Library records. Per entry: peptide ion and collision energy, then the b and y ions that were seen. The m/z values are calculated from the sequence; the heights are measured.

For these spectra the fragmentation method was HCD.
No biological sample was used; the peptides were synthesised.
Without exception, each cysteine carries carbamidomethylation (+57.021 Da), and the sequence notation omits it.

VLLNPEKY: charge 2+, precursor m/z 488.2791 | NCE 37
182.081[8] <y1>;
213.160[74] <b2>;
268.639[2] <y4++>;
310.176[78] <y2>;
326.244[4] <b3>;
439.219[11] <y3>;
440.287[2] <b4>;
536.271[100] <y4>;
650.314[21] <y5>;
763.398[18] <y6>;
876.483[8] <y7>

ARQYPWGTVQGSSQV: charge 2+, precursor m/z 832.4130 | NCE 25
246.145[27] <y2>;
333.177[21] <y3>;
356.204[10] <b3>;
420.209[3] <y4>;
477.230[16] <y5>;
480.738[7] <b8++>;
519.267[100] <b4>;
530.272[5] <b9++>;
594.301[11] <b10++>;
605.289[37] <y6>;
616.320[9] <b5>;
622.812[13] <b11++>;
666.328[16] <b12++>;
704.357[11] <y7>;
709.844[10] <b13++>;
773.873[16] <b14++>;
802.399[46] <b6>;
805.405[5] <y8>;
859.421[17] <b7>;
862.427[9] <y9>;
960.469[30] <b8>;
1048.506[3] <y10>;
1059.537[72] <b9>;
1145.559[44] <y11>;
1187.596[81] <b10>;
1244.617[27] <b11>;
1308.622[3] <y12>;
1331.649[36] <b12>;
1418.681[34] <b13>

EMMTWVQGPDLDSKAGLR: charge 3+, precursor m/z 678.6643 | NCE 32
175.119[15] <y1>;
261.090[13] <b2>;
288.203[2] <y2>;
316.198[2] <y6++>;
345.224[4] <y3>;
373.711[2] <y7++>;
392.131[2] <b3>;
416.262[8] <y4>;
430.253[5] <y8++>;
487.767[1] <y9++>;
493.179[2] <b4>;
536.293[10] <y10++>;
544.357[3] <y5>;
564.804[34] <y11++>;
628.833[12] <y12++>;
631.389[12] <y6>;
678.367[100] <y13++>;
746.416[15] <y7>;
771.407[9] <y14++>;
821.931[6] <y15++>;
887.451[5] <y16++>;
974.527[5] <y9>;
1071.579[11] <y10>;
1128.601[22] <y11>;
1256.659[4] <y12>

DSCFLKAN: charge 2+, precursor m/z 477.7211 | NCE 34
133.061[46] <y1>;
203.066[32] <b2>;
204.098[18] <y2>;
296.676[2] <y5++>;
332.193[100] <y3>;
363.097[31] <b3>;
376.176[2] <b6++>;
376.692[37] <y6++>;
411.694[1] <b7++>;
420.208[1] <y7++>;
445.277[90] <y4>;
510.165[8] <b4>;
592.345[73] <y5>;
623.249[3] <b5>;
752.376[21] <y6>;
822.381[5] <b7>;
839.408[1] <y7>

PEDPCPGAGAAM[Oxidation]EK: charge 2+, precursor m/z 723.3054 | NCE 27
147.113[4] <y1>;
227.103[24] <b2>;
276.155[4] <y2>;
342.130[100] <b3>;
423.191[4] <y3>;
424.203[2] <y9++>;
439.182[4] <b4>;
494.228[5] <y4>;
504.218[6] <y10++>;
552.744[41] <y11++>;
565.265[3] <y5>;
599.213[36] <b5>;
610.258[27] <y12++>;
622.286[15] <y6>;
674.779[2] <y13++>;
693.324[4] <y7>;
696.266[2] <b6>;
750.345[6] <y8>;
753.287[3] <b7>;
824.324[7] <b8>;
847.398[69] <y9>;
881.346[2] <b9>;
952.383[3] <b10>;
1007.428[7] <y10>;
1023.420[1] <b11>;
1104.481[56] <y11>;
1170.455[2] <b12>;
1219.508[17] <y12>;
1299.498[3] <b13>;
1348.551[3] <y13>

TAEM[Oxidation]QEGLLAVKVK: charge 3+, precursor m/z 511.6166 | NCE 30
147.113[92] <y1>;
173.092[62] <b2>;
246.181[26] <y2>;
329.237[32] <y6++>;
374.276[24] <y3>;
473.345[48] <y4>;
544.382[100] <y5>;
616.358[23] <y11++>;
657.466[77] <y6>;
680.879[62] <y12++>;
716.397[26] <y13++>;
763.293[24] <b7>;
827.571[23] <y8>;
876.377[27] <b8>

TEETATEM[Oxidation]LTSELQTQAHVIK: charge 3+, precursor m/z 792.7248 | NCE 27
147.113[16] <y1>;
231.098[100] <b2>;
260.197[15] <y2>;
359.265[3] <y3>;
360.140[24] <b3>;
398.737[3] <y7++>;
461.188[7] <b4>;
496.324[15] <y4>;
532.225[7] <b5>;
567.361[7] <y5>;
627.346[5] <y11++>;
633.273[5] <b6>;
677.870[5] <y12++>;
695.420[5] <y6>;
796.468[26] <y7>;
807.930[18] <y14++>;
872.451[25] <y15++>;
922.975[66] <y16++>;
924.526[19] <y8>;
958.493[60] <y17++>;
1009.017[50] <y18++>;
1037.610[19] <y9>;
1073.538[76] <y19++>;
1166.653[5] <y10>;
1253.685[28] <y11>;
1354.733[20] <y12>

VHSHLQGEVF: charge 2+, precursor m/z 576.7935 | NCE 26
166.086[22] <y1>;
237.135[7] <b2>;
265.155[20] <y2>;
324.167[1] <b3>;
351.688[3] <b6++>;
380.198[4] <b7++>;
444.720[100] <b8++>;
451.219[2] <y4>;
494.254[79] <b9++>;
527.259[5] <y9++>;
574.310[7] <b5>;
579.277[3] <y5>;
692.361[1] <y6>;
702.368[13] <b6>;
759.390[3] <b7>;
888.432[53] <b8>;
916.452[8] <y8>;
987.501[22] <b9>

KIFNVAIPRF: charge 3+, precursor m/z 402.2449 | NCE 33
166.086[3] <y1>;
210.124[4] <y3++>;
242.186[2] <b2>;
322.187[5] <y2>;
389.255[4] <b3>;
419.240[100] <y3>;
503.298[17] <b4>;
532.324[42] <y4>;
602.366[22] <b5>;
603.361[37] <y5>;
673.403[11] <b6>

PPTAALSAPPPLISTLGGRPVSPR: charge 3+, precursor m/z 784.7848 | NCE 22
296.160[2] <b3>;
367.198[5] <b4>;
438.235[10] <b5>;
551.319[16] <b6>;
555.325[1] <y5>;
638.351[9] <b7>;
709.388[33] <b8>;
768.448[1] <y7>;
773.957[2] <y15++>;
806.441[1] <b9>;
822.483[100] <y16++>;
858.002[20] <y17++>;
901.518[32] <y18++>;
958.060[15] <y19++>;
993.578[7] <y20++>;
1029.097[3] <y21++>

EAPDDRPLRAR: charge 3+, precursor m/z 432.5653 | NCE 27
175.119[6] <y1>;
201.087[11] <b2>;
306.701[6] <y5++>;
384.751[25] <y6++>;
442.265[23] <y7++>;
499.778[4] <y8++>;
548.305[100] <y9++>;
583.823[7] <y10++>

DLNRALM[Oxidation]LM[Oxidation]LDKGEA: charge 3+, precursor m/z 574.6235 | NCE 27
219.098[3] <y2>;
229.118[21] <b2>;
250.135[2] <b4++>;
276.119[2] <y3>;
285.653[7] <b5++>;
316.666[3] <y6++>;
342.195[19] <b6++>;
390.184[13] <y7++>;
404.214[16] <y4>;
415.713[97] <b7++>;
446.726[36] <y8++>;
472.255[40] <b8++>;
499.262[12] <b4>;
519.241[44] <y5>;
520.244[23] <y9++>;
545.773[28] <b9++>;
570.299[38] <b5>;
576.786[4] <y10++>;
602.315[16] <b10++>;
632.325[100] <y6>;
683.383[65] <b6>;
747.376[84] <y13++>;
752.387[16] <b13++>;
779.360[62] <y7>;
816.908[65] <b14++>;
830.419[79] <b7>;
892.444[44] <y8>;
943.503[30] <b8>;
1039.480[12] <y9>;
1090.538[10] <b9>;
1318.649[3] <b11>